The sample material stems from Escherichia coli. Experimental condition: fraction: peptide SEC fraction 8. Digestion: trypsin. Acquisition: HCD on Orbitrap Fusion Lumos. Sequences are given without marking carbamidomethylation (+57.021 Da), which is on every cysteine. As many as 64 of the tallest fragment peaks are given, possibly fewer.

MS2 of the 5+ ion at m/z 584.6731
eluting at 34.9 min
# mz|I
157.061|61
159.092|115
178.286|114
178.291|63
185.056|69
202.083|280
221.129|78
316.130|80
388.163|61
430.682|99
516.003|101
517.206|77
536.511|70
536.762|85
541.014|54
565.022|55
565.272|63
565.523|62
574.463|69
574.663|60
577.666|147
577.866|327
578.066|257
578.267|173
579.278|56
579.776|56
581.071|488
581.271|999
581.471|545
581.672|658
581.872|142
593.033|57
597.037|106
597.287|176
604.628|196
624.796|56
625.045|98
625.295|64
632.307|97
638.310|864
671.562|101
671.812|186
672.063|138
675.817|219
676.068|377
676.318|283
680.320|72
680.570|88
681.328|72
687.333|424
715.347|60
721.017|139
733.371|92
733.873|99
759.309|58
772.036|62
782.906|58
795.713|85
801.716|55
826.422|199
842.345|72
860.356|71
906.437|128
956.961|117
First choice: SNWEAGNTFTCSVLHE[Methyl]GLHNHHTEK
Match confidence: very low, 20%
Not ruled out: SNWEAGNTFTCSVLHEGLHNHHTE[Methyl]K (very low, 15%); other (medium, 65%)
The fragments leave the site open.
Precursor neutral mass: 2918.329 Da
Fragment assignments under the best match:
m/z 581.271: p-NH3⁵⁺
m/z 638.310: y16³⁺
m/z 581.672: p-NH3⁵⁺ 2nd isotope
m/z 581.471: p-NH3⁵⁺ isotope
m/z 581.071: p-H2O⁵⁺
m/z 687.333: y17³⁺
m/z 202.083: b2
m/z 826.422: y14²⁺
m/z 604.628: y15³⁺
m/z 581.872: p-NH3⁵⁺ 3rd isotope
m/z 721.017: y18³⁺
m/z 906.437: y15²⁺
m/z 956.961: y16²⁺
m/z 159.092: immonium W
m/z 733.873: y12²⁺ isotope
m/z 733.371: y12²⁺
m/z 316.130: int. WE
m/z 517.206: b4
m/z 842.345: b8-H2O
m/z 860.356: b8
m/z 185.056: b2-NH3
m/z 388.163: b3
m/z 759.309: b7
m/z 782.906: y13²⁺
m/z 801.716: y21³⁺